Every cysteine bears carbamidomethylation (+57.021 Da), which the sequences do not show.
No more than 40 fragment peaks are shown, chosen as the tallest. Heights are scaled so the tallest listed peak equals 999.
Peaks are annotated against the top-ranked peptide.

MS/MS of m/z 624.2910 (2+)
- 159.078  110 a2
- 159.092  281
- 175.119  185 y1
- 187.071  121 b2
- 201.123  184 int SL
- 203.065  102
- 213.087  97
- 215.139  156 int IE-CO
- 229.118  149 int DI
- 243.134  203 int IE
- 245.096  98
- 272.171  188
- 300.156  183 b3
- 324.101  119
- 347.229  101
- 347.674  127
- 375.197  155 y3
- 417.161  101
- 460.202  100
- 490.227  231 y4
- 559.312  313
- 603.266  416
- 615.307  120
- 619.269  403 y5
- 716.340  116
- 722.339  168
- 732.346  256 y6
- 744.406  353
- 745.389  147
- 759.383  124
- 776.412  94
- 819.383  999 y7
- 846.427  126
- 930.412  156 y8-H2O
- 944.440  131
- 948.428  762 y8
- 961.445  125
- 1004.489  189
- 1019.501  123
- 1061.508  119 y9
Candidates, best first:
- ADIESLEDAER: 99%
Modified residues: none
Formula: C50H82N14O23
Precursor error: -0.2 ppm
Matched intensity: 53%
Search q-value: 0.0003
From protein: DUF2267 domain-containing protein (aq_888, O67038)
Species: Aquifex aeolicus
Measured neutral mass: 1246.567 Da
Termini: one end was not made by the enzyme
Order taken from the database: A1-D2, A9-E10

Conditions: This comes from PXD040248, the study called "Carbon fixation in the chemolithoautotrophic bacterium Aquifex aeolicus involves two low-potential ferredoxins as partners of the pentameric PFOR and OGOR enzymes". Sampled organism(s): Aquifex aeolicus. Sample conditions: strain: VF5; material: cells; medium: SME mineral medium with thiosulfate under H2/CO2; time: late exponential phase; extract: total protein extract (5% SDS), S-Trap digestion. Enzyme: trypsin. Recorded with HCD fragmentation (instrument: Q Exactive).